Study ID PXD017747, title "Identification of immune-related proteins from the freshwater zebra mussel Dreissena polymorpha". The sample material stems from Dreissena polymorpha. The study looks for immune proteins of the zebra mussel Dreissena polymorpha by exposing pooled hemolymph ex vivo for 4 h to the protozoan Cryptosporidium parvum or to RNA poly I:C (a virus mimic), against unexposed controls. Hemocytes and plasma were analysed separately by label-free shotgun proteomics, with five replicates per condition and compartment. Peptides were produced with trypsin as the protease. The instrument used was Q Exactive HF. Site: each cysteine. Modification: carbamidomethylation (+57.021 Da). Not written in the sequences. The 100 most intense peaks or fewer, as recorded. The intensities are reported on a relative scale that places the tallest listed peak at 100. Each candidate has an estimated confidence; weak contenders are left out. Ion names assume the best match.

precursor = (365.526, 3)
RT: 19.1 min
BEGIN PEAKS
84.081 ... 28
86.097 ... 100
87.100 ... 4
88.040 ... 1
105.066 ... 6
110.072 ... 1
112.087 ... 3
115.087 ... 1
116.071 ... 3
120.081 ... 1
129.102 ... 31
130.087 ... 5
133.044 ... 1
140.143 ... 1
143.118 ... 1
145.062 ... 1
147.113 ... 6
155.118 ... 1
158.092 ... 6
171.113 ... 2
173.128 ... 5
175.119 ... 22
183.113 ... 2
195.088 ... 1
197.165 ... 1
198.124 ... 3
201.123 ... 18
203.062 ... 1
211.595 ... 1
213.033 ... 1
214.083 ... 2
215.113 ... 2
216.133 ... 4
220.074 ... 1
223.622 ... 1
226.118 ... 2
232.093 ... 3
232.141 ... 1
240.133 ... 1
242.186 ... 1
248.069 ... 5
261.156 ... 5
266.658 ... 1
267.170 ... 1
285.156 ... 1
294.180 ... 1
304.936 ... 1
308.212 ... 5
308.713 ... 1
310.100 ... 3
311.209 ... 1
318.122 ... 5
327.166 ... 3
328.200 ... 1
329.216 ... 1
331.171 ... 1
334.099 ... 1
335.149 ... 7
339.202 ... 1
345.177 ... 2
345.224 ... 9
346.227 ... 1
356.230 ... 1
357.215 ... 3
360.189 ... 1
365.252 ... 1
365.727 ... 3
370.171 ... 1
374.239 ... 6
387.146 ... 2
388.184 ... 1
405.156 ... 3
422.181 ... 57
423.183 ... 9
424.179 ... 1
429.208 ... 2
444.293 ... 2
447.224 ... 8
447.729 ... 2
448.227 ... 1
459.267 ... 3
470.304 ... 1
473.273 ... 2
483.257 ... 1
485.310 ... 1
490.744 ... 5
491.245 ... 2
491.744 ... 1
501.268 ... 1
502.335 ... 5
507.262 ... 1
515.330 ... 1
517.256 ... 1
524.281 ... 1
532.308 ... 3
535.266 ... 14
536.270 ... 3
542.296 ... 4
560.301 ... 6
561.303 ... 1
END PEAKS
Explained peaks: 175.119 is y1 +R | 335.149 is y2 +C | 422.181 is y3 +S | 211.595 is y3^2 | 535.266 is y4 +I | 216.133 is b2 +SK | 360.189 is b4 +SG | 447.224 is b5 +S | 560.301 is b6 +L | 158.092 is y1-17 | 318.122 is y2-17 | 405.156 is y3-17 | 517.256 is y4-18 | 198.124 is b2-18 | 285.156 is b3-18 | 429.208 is b5-18 | 542.296 is b6-18 | 532.308 is a6 | 145.062 is int SG | 173.128 is int SL-28 | 183.113 is int SL-18 | 201.123 is int SL | 214.083 is int SGS-18 | 220.074 is int SC-28 | 232.093 is int SGS | 248.069 is int SC | 345.177 is int SGSL | 84.081 is K-17 immonium | 86.097 is L/I immonium | 112.087 is R-17 immonium | 133.044 is C(cam) immonium | 87.100 is L/I immonium+i | 423.183 is y3+i | 448.227 is b5+i | 536.270 is y4+i | 561.303 is b6+i
Likeliest peptide: SKSGSLISCR
Estimated confidence: secure
Mods: only the fixed ones; Share of listed intensity explained: 68%; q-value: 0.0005; Taxon: Dreissena polymorpha; Measured neutral mass: 1093.556 Da; Residues whose order the peaks leave open: S1-K2, S3-G4